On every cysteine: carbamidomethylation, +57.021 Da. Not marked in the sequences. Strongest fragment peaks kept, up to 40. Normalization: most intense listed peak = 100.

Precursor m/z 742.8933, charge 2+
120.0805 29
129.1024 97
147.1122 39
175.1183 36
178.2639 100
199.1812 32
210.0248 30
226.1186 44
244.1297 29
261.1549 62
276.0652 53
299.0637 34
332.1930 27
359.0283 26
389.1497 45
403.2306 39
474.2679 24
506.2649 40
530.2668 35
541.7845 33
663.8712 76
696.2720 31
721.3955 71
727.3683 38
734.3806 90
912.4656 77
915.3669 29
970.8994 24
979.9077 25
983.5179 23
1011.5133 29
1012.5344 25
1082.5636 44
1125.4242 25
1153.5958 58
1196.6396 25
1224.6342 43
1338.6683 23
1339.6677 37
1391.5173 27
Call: [Carbamyl]-DLDRIAGQVAAANK
How sure: low, 55%
Other contenders: other (low, 45%)
Identified fragments: 147.11: y1 +K | 261.15: y2 +N | 332.19: y3 +A | 403.23: y4 +A | 474.27: y5 +A | 663.87: y13++ | 727.37: b6 | 912.47: b8 +GQ | 1011.51: b9 +V | 506.26: b9++ | 1082.56: b10 +A | 541.78: b10++ | 1153.60: b11 +A | 1224.63: b12 +A | 1338.67: b13 +N | 129.10: y1-H2O | 1196.64: y12-NH3 | 244.13: a2 | 734.38: prec-NH3++ | 1339.67: b13 iso1

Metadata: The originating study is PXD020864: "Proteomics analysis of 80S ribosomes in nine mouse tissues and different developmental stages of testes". Species of origin: Mus musculus. 80S monosomes isolated; proteins extracted in urea buffer, trypsin digested, desalted on tC18 Sep-Pak; nanoLC (Easy-nLC 1200, PepMap C18 trap and 25 cm analytical column) coupled to Orbitrap Fusion Lumos. Experimental condition: material: liver; time: adult; extract: 80S ribosome (monosome) proteins. The peptides result from digestion with trypsin. Acquisition: HCD on Orbitrap Fusion Lumos.